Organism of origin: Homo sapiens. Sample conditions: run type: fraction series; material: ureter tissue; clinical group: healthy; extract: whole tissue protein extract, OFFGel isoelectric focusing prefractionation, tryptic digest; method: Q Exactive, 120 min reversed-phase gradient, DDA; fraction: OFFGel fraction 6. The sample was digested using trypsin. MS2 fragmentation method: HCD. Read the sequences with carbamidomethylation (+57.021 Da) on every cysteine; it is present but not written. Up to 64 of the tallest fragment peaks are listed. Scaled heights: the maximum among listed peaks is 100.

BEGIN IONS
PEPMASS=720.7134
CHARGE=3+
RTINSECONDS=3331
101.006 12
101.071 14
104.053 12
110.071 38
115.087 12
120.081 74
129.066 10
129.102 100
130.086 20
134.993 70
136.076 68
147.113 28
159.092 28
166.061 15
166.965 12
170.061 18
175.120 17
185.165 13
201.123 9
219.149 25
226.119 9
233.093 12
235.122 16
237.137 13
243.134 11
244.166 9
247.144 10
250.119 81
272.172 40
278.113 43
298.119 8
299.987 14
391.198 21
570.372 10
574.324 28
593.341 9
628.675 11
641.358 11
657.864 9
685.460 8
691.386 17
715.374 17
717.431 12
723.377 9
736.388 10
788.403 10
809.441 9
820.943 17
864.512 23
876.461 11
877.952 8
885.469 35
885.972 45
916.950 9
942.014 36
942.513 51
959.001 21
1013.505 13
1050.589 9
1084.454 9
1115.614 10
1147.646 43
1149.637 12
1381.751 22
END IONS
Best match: NYIEMKPHPWFFGKIPR
P(correct): 0.99
Modified residues: none
Elemental formula: C105H150N26O22S
Calculated monoisotopic mass: 2159.1139 Da
Mass error: +2.1 ppm
Explained intensity: 56%
Protein: Growth factor receptor-bound protein 2 (GRB2, P62993)
Protein positions: 51-67
Protein's organism: Homo sapiens
Precursor neutral mass: 2159.118 Da
Stretches of unproven order: N1-Y2, M5-K6, P7-H8, G13-I15
Identified fragments:
mz,ion
175.120,y1
272.172,y2
570.372,y5
717.431,y6
864.512,y7
1050.589,y8
1147.646,y9
574.324,y9^2+
1381.751,y11
691.386,y11^2+
820.943,y13^2+
885.469,y14^2+
942.014,y15^2+
278.113,b2
391.198,b3
876.461,y14-H2O^2+
250.119,a2
243.134,int(IE)
104.053,imm. M
110.071,imm. H
120.081,imm. F
136.076,imm. Y
159.092,imm. W
885.972,y14^2+ iso1
942.513,y15^2+ iso1